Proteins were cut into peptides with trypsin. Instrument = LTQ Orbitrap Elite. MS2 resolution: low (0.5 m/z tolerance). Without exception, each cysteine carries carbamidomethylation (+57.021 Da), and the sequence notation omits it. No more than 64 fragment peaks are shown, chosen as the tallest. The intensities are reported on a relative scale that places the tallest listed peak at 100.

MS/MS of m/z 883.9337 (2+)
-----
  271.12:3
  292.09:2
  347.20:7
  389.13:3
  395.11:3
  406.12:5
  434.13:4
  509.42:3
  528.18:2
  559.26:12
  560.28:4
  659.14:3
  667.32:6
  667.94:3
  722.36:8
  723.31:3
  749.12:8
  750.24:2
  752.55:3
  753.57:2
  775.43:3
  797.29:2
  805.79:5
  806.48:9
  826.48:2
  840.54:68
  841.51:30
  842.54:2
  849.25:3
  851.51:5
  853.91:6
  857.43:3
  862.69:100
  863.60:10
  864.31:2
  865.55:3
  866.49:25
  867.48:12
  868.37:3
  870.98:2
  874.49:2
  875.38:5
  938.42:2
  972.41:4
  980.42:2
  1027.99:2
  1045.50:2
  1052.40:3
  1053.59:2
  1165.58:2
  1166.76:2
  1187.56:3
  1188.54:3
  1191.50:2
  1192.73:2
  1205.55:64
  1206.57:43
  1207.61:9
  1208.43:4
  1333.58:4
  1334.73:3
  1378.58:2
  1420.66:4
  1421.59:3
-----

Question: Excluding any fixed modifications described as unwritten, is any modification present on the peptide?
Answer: Yes. To report: carbamylation on the N-terminus.

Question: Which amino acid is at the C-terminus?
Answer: K (lysine).

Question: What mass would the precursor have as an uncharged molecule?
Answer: 1765.853 Da, from (m/z − 1.00728) × 2.

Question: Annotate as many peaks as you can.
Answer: y3+ +LSK (347.20), y5+ +PD (559.26), y6+ +Y (722.36), y7+ +E (851.51), y8+ +E (980.42), y10+ +PQ (1205.55), y11+ +K (1333.58), y11++ (667.32), y12++ +Y (749.12), b2+ +[Carbamyl]-LN (271.12), b3+ +Y (434.13), b8+ (1045.50), b11+ +YPD (1420.66), y10-H2O+ (1187.56), b9-NH3+ (1191.50), a3+ (406.12), y5+ isotope (560.28), y6+ isotope (723.31), y10+ isotope (1206.57), y11+ isotope (1334.73), b11+ isotope (1421.59)

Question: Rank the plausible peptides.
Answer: [Carbamyl]-LNYKPQEEYPDLSK
Confidence: highly likely